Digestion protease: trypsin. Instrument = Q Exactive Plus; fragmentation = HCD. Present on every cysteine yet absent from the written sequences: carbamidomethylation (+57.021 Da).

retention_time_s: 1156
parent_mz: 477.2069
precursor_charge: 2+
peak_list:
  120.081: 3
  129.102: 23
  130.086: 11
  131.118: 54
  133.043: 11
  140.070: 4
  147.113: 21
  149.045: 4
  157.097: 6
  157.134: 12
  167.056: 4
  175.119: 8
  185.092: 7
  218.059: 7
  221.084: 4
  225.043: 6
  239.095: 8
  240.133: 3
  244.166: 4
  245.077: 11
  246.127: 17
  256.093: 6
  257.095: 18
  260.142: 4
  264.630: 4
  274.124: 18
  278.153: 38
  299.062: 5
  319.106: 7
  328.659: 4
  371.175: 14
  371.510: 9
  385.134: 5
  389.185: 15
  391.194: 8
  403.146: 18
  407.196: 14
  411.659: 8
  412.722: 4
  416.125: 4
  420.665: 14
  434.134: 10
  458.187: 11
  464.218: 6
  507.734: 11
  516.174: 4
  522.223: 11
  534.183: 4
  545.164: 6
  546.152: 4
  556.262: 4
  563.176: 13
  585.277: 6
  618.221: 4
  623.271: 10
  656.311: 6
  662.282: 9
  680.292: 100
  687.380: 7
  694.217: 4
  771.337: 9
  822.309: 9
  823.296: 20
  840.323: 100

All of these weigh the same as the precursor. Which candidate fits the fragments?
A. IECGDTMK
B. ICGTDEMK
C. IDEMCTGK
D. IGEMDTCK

Best fit: B

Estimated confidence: 99%
Peak annotations: 147.113 (y1), 278.153 (y2), 407.196 (y3), 522.223 (y4), 623.271 (y5), 680.292 (y6), 840.323 (y7), 420.665 (y7 2+), 274.124 (b2), 129.102 (y1-H2O), 130.086 (y1-NH3), 260.142 (y2-H2O), 389.185 (y3-H2O), 662.282 (y6-H2O), 822.309 (y7-H2O), 823.296 (y7-NH3), 411.659 (y7-H2O 2+), 246.127 (a2), 218.059 (internal CG), 245.077 (internal DE), 319.106 (internal CGT), 403.146 (internal GTDE), 434.134 (internal CGTD), 133.043 (immonium C(cam))